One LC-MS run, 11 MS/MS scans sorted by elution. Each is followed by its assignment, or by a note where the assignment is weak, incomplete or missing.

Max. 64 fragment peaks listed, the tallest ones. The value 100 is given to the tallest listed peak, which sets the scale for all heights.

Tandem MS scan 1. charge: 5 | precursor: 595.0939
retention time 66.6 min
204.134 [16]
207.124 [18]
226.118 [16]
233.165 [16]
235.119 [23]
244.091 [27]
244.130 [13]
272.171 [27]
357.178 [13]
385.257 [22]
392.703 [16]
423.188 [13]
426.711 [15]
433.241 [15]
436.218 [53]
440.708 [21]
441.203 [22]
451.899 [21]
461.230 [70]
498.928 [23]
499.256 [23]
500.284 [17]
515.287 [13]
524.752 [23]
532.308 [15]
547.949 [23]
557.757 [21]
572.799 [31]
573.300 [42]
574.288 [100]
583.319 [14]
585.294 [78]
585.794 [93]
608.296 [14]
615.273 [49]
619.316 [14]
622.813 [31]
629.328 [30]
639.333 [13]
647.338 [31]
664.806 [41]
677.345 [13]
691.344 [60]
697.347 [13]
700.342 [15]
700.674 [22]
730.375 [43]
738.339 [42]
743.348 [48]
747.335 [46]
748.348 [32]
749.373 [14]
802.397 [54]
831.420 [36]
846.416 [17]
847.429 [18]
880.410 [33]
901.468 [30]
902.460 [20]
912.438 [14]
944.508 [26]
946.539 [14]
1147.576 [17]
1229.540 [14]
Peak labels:
204.134	y2
207.124	internal HP-CO
235.119	internal HP
244.091	internal DGA
392.703	y7++
433.241	y4
436.218	y8++
440.708	b7++
461.230	b12+++
498.928	b13+++
515.287	y5-NH3
524.752	b9++
532.308	y5
547.949	b14+++
557.757	y11++
574.288	b10++
583.319	b5
608.296	y17+++
615.273	y12++
619.316	b16+++
622.813	b11++
629.328	y6-H2O
647.338	y6
664.806	y13++
691.344	b12++
697.347	y20+++
700.342	b19+++
700.674	b19+++ 13C
738.339	y14++
743.348	b6
846.416	b23+++
880.410	b7
1147.576	b10
1229.540	y12
Proposed peptides:
* RPSEIC(cam)HPAVPHLFVDGADSHDVTQGK selected as M+2 (confidence 99%)
Cleavages seen: 17 of 26 | Protein's organism: Nematostella vectensis

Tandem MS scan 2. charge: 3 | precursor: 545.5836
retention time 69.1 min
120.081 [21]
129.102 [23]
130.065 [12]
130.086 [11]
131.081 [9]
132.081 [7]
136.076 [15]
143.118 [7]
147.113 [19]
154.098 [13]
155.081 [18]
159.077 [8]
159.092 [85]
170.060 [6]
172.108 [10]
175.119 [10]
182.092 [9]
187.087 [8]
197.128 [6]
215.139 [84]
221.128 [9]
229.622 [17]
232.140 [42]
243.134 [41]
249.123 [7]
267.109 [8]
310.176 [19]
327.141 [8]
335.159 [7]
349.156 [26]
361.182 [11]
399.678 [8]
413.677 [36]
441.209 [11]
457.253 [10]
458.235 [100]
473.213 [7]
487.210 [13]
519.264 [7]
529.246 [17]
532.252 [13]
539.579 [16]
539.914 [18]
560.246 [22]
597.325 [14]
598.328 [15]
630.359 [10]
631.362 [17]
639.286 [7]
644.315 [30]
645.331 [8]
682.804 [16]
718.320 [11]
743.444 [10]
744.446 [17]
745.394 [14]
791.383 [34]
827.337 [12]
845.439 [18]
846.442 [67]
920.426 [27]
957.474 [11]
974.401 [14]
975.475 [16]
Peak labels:
120.081	Imm-F
131.081	internal AS-CO
136.076	Imm-Y
159.077	internal AS
159.092	Imm-W
172.108	a2
175.119	y1
182.092	b2-H2O
229.622	y4++
232.140	y2
267.109	internal HE
349.156	b7-H2O++
361.182	y3
413.677	b8-H2O++
441.209	y4-NH3
458.235	y4
487.210	b9-H2O++
529.246	y8++
539.579	prec-H2O+++
539.914	prec-H2O+++ 13C
560.246	b6-H2O
639.286	y10++
644.315	y5
682.804	y11++
718.320	y12++
791.383	y6
827.337	b8-NH3
920.426	y7
974.401	b9-NH3
Proposed peptides:
* QAASGYHEFWPEGR (confidence 99%)
Cleavages seen: 11 of 13 | Protein's organism: Nematostella vectensis

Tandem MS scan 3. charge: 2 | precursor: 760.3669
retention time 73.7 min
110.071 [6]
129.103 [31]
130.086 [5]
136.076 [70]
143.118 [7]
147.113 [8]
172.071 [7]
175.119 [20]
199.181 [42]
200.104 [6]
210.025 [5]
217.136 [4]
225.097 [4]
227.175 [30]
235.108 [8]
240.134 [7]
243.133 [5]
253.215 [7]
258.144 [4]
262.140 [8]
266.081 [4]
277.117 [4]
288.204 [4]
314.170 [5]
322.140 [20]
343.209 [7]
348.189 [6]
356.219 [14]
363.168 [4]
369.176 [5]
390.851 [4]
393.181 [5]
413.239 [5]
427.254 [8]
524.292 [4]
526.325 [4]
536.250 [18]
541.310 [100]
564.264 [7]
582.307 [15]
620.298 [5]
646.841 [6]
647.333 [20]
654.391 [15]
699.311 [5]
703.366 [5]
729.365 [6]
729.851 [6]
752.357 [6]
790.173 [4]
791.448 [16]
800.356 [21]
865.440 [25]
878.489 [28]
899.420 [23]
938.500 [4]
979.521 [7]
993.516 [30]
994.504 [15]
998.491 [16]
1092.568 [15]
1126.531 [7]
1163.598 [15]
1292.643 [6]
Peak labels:
129.103	y1-H2O
130.086	y1-NH3
136.076	Imm-Y
147.113	y1
322.140	b3
348.189	y3
363.168	internal YAQ
393.181	b4
536.250	y5
620.298	b6
699.311	y6
800.356	y7
899.420	y8
998.491	y9
Proposed peptides:
* SAYAQVVTYGMNSK selected as M+1 (confidence 99%)
Cleavages seen: 9 of 13 | Protein's organism: Nematostella vectensis

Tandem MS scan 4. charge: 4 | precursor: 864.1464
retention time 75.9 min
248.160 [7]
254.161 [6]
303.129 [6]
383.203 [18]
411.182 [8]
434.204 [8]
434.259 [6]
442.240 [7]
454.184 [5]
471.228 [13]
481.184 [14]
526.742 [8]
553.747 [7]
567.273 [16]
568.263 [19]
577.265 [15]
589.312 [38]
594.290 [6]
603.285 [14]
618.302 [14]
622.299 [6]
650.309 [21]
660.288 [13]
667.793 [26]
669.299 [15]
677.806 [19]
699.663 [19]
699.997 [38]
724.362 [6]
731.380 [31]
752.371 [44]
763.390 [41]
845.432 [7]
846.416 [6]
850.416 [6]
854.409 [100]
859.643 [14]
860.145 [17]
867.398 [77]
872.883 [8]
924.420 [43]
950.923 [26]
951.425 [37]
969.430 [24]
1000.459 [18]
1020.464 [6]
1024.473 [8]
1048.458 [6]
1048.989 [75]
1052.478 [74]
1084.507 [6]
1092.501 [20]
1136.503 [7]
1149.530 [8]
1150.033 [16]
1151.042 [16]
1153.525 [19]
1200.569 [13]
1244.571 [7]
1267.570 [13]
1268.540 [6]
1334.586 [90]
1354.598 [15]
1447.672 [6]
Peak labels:
248.160	y2
254.161	b2
303.129	internal TNS
411.182	internal C(cam)HI
434.204	b7++
434.259	y4
442.240	b4
454.184	internal GVC(cam)H
481.184	internal PMHD
526.742	b9++
553.747	y9++
568.263	b10-H2O++
577.265	b10++
589.312	b5
594.290	y5
650.309	internal PVGVC(cam)H
667.793	y11++
669.299	b12-NH3++
677.806	b12++
699.663	y18+++
699.997	y18+++ 13C
752.371	b6
854.409	y7
867.398	b7
872.883	y14++
924.420	b8
950.923	y16++
951.425	y8-H2O
969.430	y8
1000.459	y17++
1048.989	y18++
1052.478	b9
1092.501	y19++
1136.503	b10-NH3
1149.530	y20++
1150.033	y20++ 13C
1153.525	b10
1267.570	b11
1334.586	y11
1354.598	b12
1447.672	y12
Proposed peptides:
* RPSTFYDGQTNSPVGVC(cam)HIPMHDPYC(cam)SVTK selected as M+3 (confidence 99%)
Cleavages seen: 21 of 29 | Protein's organism: Nematostella vectensis

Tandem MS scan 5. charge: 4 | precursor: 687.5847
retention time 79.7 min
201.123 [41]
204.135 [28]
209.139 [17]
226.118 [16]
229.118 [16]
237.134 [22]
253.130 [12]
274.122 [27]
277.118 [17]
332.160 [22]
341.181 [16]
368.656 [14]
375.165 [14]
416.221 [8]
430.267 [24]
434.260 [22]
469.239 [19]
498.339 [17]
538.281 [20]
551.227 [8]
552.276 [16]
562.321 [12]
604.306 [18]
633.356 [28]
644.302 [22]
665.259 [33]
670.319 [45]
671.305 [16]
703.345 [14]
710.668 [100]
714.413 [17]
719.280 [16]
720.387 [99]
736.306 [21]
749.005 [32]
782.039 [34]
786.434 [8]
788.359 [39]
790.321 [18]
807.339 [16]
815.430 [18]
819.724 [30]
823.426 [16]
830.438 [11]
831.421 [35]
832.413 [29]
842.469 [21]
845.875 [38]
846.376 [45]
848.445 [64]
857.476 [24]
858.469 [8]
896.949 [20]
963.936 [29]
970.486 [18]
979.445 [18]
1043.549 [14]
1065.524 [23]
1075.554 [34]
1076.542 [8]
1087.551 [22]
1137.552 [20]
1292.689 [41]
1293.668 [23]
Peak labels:
274.122	b2
332.160	internal PAY
434.260	y4
469.239	internal ENKP
551.227	b4
562.321	y5
633.356	y6
719.280	b6-NH3
720.387	y7
736.306	b6
790.321	b7-NH3
807.339	b7
823.426	y15-H2O++
830.438	y8-H2O
831.421	y8-NH3
848.445	y8
896.949	y16++
970.486	y17++
1292.689	y12
Proposed peptides:
* LC(cam)YNNAAFEENKPAYIQSAQSSIK selected as M+1 (confidence 99%)
Cleavages seen: 11 of 23 | Protein's organism: Nematostella vectensis

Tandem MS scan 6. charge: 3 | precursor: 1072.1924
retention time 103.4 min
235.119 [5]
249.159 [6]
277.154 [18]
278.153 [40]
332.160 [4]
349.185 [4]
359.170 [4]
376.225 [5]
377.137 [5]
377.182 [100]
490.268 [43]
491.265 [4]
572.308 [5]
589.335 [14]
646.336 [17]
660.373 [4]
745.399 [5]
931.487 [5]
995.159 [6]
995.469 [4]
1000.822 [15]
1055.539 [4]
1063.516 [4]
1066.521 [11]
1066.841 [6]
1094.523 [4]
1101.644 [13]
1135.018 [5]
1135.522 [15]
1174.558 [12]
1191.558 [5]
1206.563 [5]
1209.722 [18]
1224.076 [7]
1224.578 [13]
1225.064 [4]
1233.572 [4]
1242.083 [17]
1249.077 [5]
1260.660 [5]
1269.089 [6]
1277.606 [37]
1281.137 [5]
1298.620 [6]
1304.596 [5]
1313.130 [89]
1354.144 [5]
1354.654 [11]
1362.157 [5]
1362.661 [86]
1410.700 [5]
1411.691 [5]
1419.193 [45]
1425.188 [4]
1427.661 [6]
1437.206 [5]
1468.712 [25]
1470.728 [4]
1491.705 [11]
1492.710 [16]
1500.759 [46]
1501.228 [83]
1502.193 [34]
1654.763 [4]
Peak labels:
249.159	internal YL-CO
277.154	internal YL
278.153	y2
349.185	a3
359.170	b3-H2O
376.225	internal VYL
377.182	b3
490.268	b4
572.308	b5-NH3
589.335	b5
646.336	y5
660.373	b6
745.399	y6
931.487	y7
1000.822	y25+++
1101.644	b10
1135.018	y18++
1135.522	y18++ 13C
1191.558	y19++
1233.572	y20-NH3++
1242.083	y20++
1269.089	y21-NH3++
1277.606	y21++
1304.596	y22-NH3++
1313.130	y22++
1354.144	b23-NH3++
1354.654	b23-NH3++ 13C
1362.661	b23++
1410.700	y24-NH3++
1419.193	y24++
1468.712	b25++
1491.705	y12
1492.710	y12 13C
1500.759	y25++
1654.763	y13
Proposed peptides:
* NVYLVAATLRPETMYGQTNC(cam)WVRPDMK selected as M+1 (confidence 99%)
Cleavages seen: 16 of 26 | Protein's organism: Nematostella vectensis

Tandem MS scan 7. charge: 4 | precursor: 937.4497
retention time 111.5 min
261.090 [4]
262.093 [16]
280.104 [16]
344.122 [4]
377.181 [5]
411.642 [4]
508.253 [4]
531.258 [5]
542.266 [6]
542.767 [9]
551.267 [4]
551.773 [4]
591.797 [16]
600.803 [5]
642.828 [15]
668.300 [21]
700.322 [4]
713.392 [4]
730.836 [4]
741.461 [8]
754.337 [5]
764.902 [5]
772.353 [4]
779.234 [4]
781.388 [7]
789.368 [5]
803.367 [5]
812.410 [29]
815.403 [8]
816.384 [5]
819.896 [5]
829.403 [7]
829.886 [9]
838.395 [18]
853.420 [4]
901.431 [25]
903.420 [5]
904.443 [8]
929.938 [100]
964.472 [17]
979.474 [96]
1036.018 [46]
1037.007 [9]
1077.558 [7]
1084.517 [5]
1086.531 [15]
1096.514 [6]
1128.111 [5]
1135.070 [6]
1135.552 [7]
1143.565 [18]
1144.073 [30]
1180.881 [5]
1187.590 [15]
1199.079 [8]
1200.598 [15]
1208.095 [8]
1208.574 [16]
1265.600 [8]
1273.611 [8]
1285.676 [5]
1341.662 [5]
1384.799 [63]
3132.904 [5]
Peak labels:
261.090	internal ME
551.773	b9++
668.300	b5
789.368	b20+++
819.896	y13++
829.886	b14-H2O++
901.431	y14++
929.938	y15++
964.472	b17-H2O++
979.474	y16++
1036.018	y17++
1084.517	b9-H2O
1086.531	y18++
1096.514	b28+++
1135.070	y19-NH3++
1143.565	y19++
1144.073	y19++ 13C
1199.079	y20-H2O++
1208.095	y20++
1265.600	y10-NH3
1273.611	y21++
Proposed peptides:
* TK(cm)HENSVFTVMENTLVGYC(cam)PVTYTTLNERER (confidence 35%)

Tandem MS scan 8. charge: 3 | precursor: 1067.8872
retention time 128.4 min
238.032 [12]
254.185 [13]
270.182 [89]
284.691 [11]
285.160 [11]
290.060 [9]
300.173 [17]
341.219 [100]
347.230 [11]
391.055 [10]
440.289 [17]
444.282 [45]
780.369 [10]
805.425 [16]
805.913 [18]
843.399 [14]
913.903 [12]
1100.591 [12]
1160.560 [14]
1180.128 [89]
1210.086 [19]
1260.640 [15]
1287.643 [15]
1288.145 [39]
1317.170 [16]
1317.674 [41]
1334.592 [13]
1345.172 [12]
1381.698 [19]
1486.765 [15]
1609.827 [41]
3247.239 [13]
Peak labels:
270.182	b2
341.219	b3
347.230	y3
440.289	b4
444.282	y4
805.425	y14++
843.399	b7
1180.128	y21++
1317.170	y23++
1317.674	y23++ 13C
1381.698	y24++
1609.827	y14
Proposed peptides:
* (carb)-LLAVENC(cam)PQIAQVLPHEDKDSILMPTVK (confidence 35%)

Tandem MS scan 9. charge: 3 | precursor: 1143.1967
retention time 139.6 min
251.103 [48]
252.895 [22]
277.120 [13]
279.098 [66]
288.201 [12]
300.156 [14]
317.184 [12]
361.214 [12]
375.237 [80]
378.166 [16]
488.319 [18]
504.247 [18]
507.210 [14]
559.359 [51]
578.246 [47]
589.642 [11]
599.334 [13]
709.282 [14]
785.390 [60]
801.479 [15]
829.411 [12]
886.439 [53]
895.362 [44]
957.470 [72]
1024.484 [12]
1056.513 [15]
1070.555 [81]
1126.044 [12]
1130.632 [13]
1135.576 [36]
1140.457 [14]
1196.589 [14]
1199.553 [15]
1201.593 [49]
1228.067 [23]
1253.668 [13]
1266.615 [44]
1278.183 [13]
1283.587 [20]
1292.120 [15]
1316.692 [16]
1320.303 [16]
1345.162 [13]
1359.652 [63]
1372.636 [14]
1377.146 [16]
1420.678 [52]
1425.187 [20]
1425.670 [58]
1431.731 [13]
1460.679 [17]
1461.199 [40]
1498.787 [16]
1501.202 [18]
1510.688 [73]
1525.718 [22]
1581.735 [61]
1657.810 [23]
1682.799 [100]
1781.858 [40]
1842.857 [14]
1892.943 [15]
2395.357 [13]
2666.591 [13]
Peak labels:
251.103	a2
279.098	b2
300.156	internal VEA
361.214	y3
378.166	b3
507.210	b4
578.246	b5
599.334	y5
709.282	b6
785.390	y7
829.411	y15++
886.439	y8
895.362	b7
957.470	y9
1070.555	y10
1135.576	y20++
1266.615	y22++
1316.692	y12
1359.652	y23++
1425.187	y24++
1431.731	y13
1460.679	y25++
1657.810	y15
Proposed peptides:
* DYVEAMWMMLQQDKPEDFVIATGETHSVR selected as M+1 (confidence 99%)
Cleavages seen: 16 of 28 | Protein's organism: Nematostella vectensis

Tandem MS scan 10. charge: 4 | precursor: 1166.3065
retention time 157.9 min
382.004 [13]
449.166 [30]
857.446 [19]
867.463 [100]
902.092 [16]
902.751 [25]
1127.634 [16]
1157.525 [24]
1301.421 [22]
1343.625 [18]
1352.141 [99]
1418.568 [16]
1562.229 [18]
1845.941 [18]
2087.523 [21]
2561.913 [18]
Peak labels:
449.166	b4-H2O
867.463	y8
1127.634	y10
1343.625	y23-NH3++
1352.141	y23++
Proposed peptides:
* DSTYLYTEPISAIGFWIPLEDC(cam)TTENGC(cam)LWFIPGSHKVDK selected as M+2 (confidence 60%)

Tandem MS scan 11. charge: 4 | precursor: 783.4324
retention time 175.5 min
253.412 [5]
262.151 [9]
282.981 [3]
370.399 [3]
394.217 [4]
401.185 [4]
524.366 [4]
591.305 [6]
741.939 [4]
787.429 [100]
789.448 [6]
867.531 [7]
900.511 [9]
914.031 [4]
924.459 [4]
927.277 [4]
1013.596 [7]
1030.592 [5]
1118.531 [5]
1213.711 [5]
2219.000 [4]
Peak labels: no assignments
Proposed peptides: none found

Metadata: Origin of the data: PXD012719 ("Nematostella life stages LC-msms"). Species of origin: Nematostella vectensis. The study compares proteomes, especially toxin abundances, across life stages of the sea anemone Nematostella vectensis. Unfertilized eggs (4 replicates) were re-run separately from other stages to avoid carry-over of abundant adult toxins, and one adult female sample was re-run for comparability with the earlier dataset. Protease: trypsin. Instrument: Q Exactive (fragmentation by HCD).